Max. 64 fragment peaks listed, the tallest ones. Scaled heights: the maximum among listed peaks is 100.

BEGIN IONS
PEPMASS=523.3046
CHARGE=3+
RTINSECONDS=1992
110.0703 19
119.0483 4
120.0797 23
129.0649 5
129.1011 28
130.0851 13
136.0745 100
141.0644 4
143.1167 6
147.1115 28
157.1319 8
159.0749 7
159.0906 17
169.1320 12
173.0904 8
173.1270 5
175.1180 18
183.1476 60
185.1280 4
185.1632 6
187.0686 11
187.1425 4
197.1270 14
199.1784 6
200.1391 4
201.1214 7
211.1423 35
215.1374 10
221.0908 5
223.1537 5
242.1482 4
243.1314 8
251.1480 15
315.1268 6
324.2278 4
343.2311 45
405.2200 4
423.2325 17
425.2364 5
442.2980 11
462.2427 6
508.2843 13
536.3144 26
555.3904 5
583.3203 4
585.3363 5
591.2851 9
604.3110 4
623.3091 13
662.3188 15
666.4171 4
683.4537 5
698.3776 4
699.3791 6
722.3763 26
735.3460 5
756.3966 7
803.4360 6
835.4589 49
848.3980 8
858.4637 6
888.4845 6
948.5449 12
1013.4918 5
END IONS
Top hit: HLTALYGEQIVPVK (prob. 0.90)
Modified residues: none
Molecular formula: C73H118N18O20
Theoretical neutral mass: 1566.8770 Da
Error: +9.5 ppm
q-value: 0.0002
Observed mass: 1566.892 Da
Order not fixed by the main ion series: H1-L2, T3-A4, E8-Q9, P12-V13
Assigned peaks:
110.0703 → imm(H)
129.1011 → y1-H2O
130.0851 → y1-NH3
136.0745 → imm(Y)
147.1115 → y1
223.1537 → a2
251.1480 → b2
315.1268 → internal GEQ
343.2311 → y3
405.2200 → b4-H2O
423.2325 → b4
442.2980 → y4
536.3144 → b5
666.4171 → y6-NH3
699.3791 → b6
756.3966 → b7
1013.4918 → b9

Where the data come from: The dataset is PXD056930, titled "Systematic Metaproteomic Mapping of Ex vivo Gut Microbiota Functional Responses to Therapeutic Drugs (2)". Conditions of this sample: organism: human gut metagenome; material: feces (ex vivo cultured gut microbiota). The peptides come from proteins digested with trypsin. Tandem mass spectra were obtained on Orbitrap Exploris 480 by means of HCD fragmentation.